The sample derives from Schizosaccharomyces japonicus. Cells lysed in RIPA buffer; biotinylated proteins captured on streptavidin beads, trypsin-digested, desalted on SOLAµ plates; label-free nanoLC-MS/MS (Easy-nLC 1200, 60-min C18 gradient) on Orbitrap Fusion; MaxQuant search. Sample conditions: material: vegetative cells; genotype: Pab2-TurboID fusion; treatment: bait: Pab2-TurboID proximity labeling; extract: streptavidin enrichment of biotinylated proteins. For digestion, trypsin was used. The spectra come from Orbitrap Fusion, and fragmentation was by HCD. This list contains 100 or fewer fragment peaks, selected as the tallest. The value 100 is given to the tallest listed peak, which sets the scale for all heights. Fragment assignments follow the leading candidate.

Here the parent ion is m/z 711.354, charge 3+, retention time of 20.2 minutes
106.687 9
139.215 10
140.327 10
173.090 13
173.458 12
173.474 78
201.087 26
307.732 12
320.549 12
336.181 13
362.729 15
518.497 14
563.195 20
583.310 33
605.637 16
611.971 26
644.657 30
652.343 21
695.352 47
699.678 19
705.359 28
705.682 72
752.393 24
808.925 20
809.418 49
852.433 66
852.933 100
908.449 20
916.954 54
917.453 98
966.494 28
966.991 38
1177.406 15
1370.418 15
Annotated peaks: 173.090 a2+, 201.087 b2+, 583.310 y11++, 644.657 y18+++, 695.352 y13++, 705.359 p-H2O+++, 705.682 p-NH3+++, 808.925 y15++, 852.433 y16++, 852.933 y16++ isotope, 908.449 y17-NH3++, 916.954 y17++, 917.453 y17++ isotope, 966.494 y18++, 966.991 y18++ isotope
Leading candidate: EAVESNLSHPTEGAPQGRPR, 0.90
PTMs: none
Monoisotopic mass: 2131.0406 Da
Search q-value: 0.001
From protein: Serpine1 like protein (oga1, B6K6P6)
Observed mass: 2131.040 Da